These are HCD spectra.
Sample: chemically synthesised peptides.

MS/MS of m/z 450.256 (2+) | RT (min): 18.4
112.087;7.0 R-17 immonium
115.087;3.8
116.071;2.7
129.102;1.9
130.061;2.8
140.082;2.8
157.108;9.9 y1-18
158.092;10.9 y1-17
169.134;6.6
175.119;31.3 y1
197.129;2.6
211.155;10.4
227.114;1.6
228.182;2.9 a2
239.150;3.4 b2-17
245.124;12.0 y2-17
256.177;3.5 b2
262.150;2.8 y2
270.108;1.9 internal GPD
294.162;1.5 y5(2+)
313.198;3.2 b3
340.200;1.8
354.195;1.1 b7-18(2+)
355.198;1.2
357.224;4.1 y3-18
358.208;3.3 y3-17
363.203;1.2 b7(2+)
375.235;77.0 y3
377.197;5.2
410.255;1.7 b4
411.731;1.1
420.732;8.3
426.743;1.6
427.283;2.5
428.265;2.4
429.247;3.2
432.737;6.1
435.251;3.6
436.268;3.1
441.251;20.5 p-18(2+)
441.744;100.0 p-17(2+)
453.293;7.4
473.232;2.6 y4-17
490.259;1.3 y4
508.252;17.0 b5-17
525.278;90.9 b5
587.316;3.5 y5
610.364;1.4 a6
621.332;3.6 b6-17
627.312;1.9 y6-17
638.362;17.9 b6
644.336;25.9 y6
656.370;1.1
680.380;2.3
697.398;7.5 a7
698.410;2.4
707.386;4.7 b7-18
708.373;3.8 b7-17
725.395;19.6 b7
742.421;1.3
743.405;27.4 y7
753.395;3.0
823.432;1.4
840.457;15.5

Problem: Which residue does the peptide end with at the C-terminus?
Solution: Arginine, written R.

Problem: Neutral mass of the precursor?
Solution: The expression (m/z − 1.00728) × 2 evaluates to 898.497 Da.

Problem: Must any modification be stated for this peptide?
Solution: None.

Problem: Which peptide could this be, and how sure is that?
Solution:
  RVGPDLSR (confidence 0.99)

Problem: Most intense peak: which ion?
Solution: The signal at m/z 441.744 is annotated p-17(2+): the whole peptide after loss of ammonia.

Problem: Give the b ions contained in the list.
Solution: b2, b3, b4, b5, b6 and b7.

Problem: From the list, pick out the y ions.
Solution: y1, y2, y3, y4, y5, y6 and y7.

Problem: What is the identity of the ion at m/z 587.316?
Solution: You are looking at y5 at m/z 587.316, which corresponds to the last 5 residues (PDLSR), charge 1+.